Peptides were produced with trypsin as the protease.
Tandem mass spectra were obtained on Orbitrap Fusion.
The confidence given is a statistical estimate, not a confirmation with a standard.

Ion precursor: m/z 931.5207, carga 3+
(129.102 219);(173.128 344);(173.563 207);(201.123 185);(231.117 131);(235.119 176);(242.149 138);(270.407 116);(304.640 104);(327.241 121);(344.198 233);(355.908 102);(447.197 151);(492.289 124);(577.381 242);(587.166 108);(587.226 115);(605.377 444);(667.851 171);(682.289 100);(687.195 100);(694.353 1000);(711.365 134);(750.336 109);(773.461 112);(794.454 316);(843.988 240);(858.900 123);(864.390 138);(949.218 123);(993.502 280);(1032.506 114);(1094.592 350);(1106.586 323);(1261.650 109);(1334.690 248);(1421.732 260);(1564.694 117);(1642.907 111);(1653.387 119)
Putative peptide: LGALLHPPDPIVINHVIAVEPPHDTK
Chance of being right: 60%
Alternatives: anything else 40%
Fragment ions: 694.353 y6; 993.502 y9; 1106.586 y10; 1094.592 y20^2; 242.149 b3; 605.377 b6; 794.454 b15^2; 843.988 b16^2; 129.102 y1-H2O; 577.381 a6; 447.197 int HPPD